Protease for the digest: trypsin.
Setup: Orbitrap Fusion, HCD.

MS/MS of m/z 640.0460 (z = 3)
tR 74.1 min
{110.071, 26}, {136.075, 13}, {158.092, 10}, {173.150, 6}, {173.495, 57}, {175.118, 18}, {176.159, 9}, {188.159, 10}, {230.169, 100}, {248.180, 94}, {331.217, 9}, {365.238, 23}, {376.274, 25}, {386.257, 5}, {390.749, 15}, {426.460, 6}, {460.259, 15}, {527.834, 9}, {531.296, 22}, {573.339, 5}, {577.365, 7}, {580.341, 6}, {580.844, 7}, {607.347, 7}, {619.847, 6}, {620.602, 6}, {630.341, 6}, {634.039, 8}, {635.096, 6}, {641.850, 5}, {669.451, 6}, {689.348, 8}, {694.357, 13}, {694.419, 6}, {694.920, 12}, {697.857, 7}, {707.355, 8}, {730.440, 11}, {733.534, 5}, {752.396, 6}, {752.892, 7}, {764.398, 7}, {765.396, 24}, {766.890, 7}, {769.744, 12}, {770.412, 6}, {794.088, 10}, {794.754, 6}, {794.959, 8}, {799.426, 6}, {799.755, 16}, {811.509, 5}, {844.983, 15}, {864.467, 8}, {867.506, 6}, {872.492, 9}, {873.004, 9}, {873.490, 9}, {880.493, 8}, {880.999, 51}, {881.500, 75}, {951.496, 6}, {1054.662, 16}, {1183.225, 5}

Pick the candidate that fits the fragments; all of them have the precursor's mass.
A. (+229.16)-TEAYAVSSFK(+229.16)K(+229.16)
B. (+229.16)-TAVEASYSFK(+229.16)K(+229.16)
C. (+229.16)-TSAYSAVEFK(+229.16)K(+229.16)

A = (+229.16)-TEAYAVSSFK(+229.16)K(+229.16).

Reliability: 99%
Ion assignments:
136.08,imm Y
230.17,whole tag
331.22,b1+
376.27,y1+
460.26,b2+
527.83,y5++
531.30,b3+
577.37,y6++
634.04,precursor-H2O+++
694.36,b4+
694.42,y8++
733.53,y2+
765.40,b5+
864.47,b6+
951.50,b7+
1054.66,y5+